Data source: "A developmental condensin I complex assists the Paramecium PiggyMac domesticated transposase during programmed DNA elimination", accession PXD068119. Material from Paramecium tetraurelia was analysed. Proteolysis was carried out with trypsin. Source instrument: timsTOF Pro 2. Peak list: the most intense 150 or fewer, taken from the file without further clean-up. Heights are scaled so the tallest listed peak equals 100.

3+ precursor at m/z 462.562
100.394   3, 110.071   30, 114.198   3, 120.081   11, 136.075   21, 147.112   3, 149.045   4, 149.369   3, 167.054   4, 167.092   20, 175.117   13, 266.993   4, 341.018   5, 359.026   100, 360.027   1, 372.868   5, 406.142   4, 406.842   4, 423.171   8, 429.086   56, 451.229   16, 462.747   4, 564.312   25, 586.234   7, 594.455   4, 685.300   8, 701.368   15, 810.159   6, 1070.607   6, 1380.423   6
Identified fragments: 110.071 (immonium H), 120.081 (immonium F), 136.075 (immonium Y), 167.092 (a1), 175.117 (y1), 406.142 (b3-NH3), 423.171 (b3), 451.229 (y3), 564.312 (y4), 586.234 (b4), 685.300 (b5), 701.368 (y5)
Peptide call: [Carbamidomethyl]-HNNYVHLFER - tentative; else H[Carbamidomethyl]NNYVHLFER - speculative
Neutral mass: 1384.664 Da